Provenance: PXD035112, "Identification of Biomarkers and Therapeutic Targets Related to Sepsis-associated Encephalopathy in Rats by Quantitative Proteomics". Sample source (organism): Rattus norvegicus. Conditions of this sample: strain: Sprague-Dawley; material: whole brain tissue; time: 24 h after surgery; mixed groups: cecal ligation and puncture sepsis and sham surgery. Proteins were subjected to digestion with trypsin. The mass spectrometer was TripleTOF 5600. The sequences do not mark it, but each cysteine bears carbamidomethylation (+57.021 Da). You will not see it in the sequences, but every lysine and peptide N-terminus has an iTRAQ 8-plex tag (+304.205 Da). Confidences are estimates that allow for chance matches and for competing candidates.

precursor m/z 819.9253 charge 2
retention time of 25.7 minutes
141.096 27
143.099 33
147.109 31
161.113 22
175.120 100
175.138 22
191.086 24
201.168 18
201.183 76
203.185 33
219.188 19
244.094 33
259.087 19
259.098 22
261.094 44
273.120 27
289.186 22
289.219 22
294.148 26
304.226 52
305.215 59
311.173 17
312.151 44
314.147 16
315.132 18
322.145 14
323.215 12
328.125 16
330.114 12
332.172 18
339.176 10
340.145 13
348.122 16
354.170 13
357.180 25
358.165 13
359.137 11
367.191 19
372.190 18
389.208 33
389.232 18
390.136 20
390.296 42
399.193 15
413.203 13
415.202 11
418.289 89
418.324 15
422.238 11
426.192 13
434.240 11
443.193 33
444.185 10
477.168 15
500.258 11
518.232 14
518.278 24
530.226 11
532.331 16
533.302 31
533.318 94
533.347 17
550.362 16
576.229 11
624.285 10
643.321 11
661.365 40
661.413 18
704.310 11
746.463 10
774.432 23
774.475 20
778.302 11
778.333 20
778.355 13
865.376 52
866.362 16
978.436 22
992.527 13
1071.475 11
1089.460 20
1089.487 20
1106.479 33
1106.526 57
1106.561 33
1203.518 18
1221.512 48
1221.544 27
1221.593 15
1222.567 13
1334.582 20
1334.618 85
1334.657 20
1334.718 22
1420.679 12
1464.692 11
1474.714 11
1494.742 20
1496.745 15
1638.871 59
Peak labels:
175.12  y1
389.21  y3
778.33  y6
865.38  y7
978.44  y8
1106.53  y9
1221.54  y10
418.29  b1
533.32  b2
661.37  b3
774.48  b4
992.53  b6
1464.69  b10
273.12  y2-NH3
372.19  y3-NH3
1089.49  y9-NH3
1203.52  y10-H2O
390.30  a1
746.46  a4
348.12  internal SME
Best candidate: IDQISMEEVDR
Confidence: confident, 99%
Modified residues: only the fixed ones | Molecular formula: C61[13C]7H115N18[15N]O25S | Explained intensity: 29% | Protein match: Developmentally-regulated GTP-binding protein 2 (Drg2, A6HF46) | Position in protein: 248-258 | Organism: Rattus norvegicus